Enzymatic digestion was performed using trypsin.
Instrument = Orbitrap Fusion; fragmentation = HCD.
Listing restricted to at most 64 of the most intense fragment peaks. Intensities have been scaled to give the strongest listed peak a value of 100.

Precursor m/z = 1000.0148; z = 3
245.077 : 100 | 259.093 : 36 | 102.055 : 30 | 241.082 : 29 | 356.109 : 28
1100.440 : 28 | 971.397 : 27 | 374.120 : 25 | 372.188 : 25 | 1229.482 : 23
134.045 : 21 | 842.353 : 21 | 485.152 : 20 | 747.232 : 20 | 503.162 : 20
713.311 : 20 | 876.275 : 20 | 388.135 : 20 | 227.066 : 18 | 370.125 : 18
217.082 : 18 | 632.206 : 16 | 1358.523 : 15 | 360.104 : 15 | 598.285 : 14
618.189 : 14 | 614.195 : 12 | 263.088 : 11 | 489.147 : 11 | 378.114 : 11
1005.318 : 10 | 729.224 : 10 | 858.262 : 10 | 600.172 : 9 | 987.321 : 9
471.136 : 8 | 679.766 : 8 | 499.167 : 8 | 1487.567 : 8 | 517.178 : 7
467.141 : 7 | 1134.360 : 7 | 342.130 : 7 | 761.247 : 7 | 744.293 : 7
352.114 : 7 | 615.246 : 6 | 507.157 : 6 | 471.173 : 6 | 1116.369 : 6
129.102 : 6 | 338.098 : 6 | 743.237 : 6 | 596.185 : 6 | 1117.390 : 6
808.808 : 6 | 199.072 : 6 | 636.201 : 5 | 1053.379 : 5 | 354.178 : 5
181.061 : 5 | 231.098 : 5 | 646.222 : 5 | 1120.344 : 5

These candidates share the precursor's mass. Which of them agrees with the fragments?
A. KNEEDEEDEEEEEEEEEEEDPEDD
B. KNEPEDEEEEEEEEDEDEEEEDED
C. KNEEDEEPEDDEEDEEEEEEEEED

Answer: B (KNEPEDEEEEEEEEDEDEEEEDED). Per candidate, the matched b and y ions number 3 for A, 19 for B and 5 for C.

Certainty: confident, 99%
Assignments: y2-H2O = 245.077 | int(EE) = 259.093 | immonium E = 102.055 | int(EE-H2O) = 241.082 | int(EDE-H2O) = 356.109 | b9 = 1100.440 | b8 = 971.397 | int(EDE) = 374.120 | b3 = 372.188 | b10 = 1229.482 | y1 = 134.045 | b7 = 842.353 | y6-H2O = 747.232 | int(EDEE) = 503.162 | b6 = 713.311 | y7-H2O = 876.275 | int(EEE) = 388.135 | int(EEE-H2O) = 370.125 | b11 = 1358.523 | y3-H2O = 360.104 | b5 = 598.285 | y5-H2O = 618.189 | y2 = 263.088 | y4-H2O = 489.147 | y3 = 378.114 | b11^2 = 679.766 | b12 = 1487.567 | int(EEEE) = 517.178 | int(PED) = 342.130 | b12^2 = 744.293 | b10^2 = 615.246 | y4 = 507.157 | int(EPED) = 471.173 | b18^2 = 1117.390 | b13^2 = 808.808 | y5 = 636.201 | b3-H2O = 354.178 | int(EE-CO) = 231.098 | y9-H2O = 1120.344